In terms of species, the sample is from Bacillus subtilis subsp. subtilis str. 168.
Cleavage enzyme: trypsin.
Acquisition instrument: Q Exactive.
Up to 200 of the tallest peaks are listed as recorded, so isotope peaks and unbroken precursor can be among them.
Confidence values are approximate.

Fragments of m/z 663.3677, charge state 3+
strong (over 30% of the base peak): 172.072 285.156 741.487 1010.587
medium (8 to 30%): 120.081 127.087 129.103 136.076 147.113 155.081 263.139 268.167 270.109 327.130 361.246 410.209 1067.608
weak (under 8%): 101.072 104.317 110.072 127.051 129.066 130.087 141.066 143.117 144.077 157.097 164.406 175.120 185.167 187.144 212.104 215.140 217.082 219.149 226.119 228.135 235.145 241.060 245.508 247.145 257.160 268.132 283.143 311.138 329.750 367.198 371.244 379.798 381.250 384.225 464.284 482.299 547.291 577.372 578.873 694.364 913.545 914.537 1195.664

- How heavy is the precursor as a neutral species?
  Neutral mass: 1987.081 Da; formula: (m/z − 1.00728) × 3.

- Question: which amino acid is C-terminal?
  Lysine, K.

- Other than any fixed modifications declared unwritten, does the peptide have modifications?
  No modifications to list.

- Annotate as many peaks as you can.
  y1 +K = 147.11, y3 +TI = 361.25, y7 = 741.49, y7²⁺ = 371.24, y9 +GD = 913.55, y10 +P = 1010.59, y11 +G = 1067.61, y13 +GA = 1195.66, b2 +NG = 172.07, b3 +I = 285.16, b4 +V = 384.23, b5 +Y = 547.29, b6 +F = 694.36, y1-H2O = 129.10, y1-NH3 = 130.09, b3-NH3 = 268.13, b4-NH3 = 367.20, a2 = 144.08, a3 = 257.16, internal GA-CO = 101.07, internal GP-CO = 127.09, internal GA = 129.07, internal GP = 155.08, internal VG = 157.10, internal LT-CO = 187.14, internal GPG = 212.10, internal LT = 215.14, internal FV-CO = 219.15, internal AGP = 226.12, internal VGA = 228.14, internal VY-CO = 235.15, internal FV = 247.15, internal VY = 263.14, internal PGL = 268.17, internal PGD = 270.11, internal YF-CO = 283.14, internal YF = 311.14, internal GPGD = 327.13, internal PGLL = 381.25, internal VYF = 410.21, internal PGLLT = 482.30, imm F = 120.08, imm Y = 136.08

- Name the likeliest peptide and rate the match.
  {"NGIVYFVGAGPGDPGLLTIK": "99%"}